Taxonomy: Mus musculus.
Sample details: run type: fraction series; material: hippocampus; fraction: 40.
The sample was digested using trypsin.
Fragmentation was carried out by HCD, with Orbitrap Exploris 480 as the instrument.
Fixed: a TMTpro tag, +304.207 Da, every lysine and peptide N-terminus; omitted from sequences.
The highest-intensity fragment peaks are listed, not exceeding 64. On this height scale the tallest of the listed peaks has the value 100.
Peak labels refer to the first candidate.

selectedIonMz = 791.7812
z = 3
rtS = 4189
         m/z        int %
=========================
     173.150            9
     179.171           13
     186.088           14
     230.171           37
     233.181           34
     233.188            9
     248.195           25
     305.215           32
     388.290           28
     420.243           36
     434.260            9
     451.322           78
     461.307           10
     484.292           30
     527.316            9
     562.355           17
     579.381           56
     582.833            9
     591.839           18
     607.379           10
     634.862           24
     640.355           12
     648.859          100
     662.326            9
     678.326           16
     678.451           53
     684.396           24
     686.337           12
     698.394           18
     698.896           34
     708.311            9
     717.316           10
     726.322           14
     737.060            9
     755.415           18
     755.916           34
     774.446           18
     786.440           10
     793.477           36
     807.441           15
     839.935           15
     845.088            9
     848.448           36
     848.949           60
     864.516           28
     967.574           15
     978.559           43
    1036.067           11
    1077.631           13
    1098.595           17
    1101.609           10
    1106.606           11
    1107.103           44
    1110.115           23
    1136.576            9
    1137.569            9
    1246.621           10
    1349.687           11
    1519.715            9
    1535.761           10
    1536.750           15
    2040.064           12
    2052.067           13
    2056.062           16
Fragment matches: 451.32 [y1 +K], 579.38 [y2 +Q], 678.45 [y3 +V], 793.48 [y4 +D], 864.52 [y5 +A], 978.56 [y6 +N], 1077.63 [y7 +V], 420.24 [b1 +D], 967.57 [b3 +KD], 484.29 [b3²⁺], 591.84 [b5²⁺ +NT], 648.86 [b6²⁺ +N], 698.39 [b7²⁺ +V], 755.42 [b8²⁺ +N], 848.45 [b10²⁺ +AD], 562.36 [y2-NH3], 582.83 [b5-H2O²⁺], 839.94 [b10-NH3²⁺], 186.09 [internal NA], 305.22 [whole tag], 848.95 [b10²⁺ isotope]
Putative peptide: DKDNTNVNADVQK
Assignment confidence: 0.99
PTMs: only the fixed ones
Molecular formula: C82[13C]21H172N22[15N]6O34
Calculated mass: 2372.3117 Da
Matched intensity: 52%
Bonds covered: 10 of 12
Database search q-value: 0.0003
Species: Mus musculus
Precursor neutral mass: 2372.322 Da
Order taken from the database: K2-D3, N4-T5